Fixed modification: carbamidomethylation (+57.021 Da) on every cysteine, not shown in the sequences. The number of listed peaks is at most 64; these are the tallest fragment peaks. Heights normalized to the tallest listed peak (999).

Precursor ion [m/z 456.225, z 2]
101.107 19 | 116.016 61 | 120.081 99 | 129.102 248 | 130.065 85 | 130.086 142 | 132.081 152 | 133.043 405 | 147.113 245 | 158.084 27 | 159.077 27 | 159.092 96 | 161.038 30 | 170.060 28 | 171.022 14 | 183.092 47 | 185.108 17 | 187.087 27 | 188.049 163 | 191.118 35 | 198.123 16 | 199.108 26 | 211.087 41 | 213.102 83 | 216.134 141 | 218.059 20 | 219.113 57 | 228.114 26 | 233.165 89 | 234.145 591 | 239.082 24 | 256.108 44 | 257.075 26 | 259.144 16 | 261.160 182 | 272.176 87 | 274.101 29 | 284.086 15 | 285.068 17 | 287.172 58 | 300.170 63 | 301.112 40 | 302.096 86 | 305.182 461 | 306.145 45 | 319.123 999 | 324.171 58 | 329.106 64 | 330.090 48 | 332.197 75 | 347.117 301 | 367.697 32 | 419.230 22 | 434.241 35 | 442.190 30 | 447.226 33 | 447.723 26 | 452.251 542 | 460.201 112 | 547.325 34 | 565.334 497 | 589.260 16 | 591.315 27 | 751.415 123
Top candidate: CWIFASK
Confidence in the match: 99%
Not ruled out: none close
Molecular formula: C43H62N10O10S; Matched intensity: 82%; Bond coverage: 6 of 6
Identified fragments:
147.113	y1+
234.145	y2+
305.182	y3+
452.251	y4+
565.334	y5+
751.415	y6+
347.117	b2+
460.201	b3+
129.102	y1-H2O+
130.086	y1-NH3+
216.134	y2-H2O+
287.172	y3-H2O+
434.241	y4-H2O+
547.325	y5-H2O+
367.697	y6-NH3++
329.106	b2-H2O+
442.190	b3-H2O+
589.260	b4-H2O+
133.043	a1+
319.123	a2+
159.077	internal AS
191.118	internal FA-CO
219.113	internal FA
233.165	internal IF-CO
261.160	internal IF
272.176	internal WI-CO
300.170	internal WI
306.145	internal FAS
332.197	internal IFA
419.230	internal IFAS
101.107	imm K
120.081	imm F
159.092	imm W

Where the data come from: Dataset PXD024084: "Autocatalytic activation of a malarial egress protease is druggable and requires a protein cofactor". The origin of the sample is Plasmodium falciparum 3D7. Sample conditions: material: schizonts (in human erythrocytes); extract: anti-HA immunoprecipitate, SDS-PAGE gel band; fraction: gel band H. Cleavage enzyme: trypsin. Instrument and fragmentation method: Orbitrap Fusion Lumos, HCD.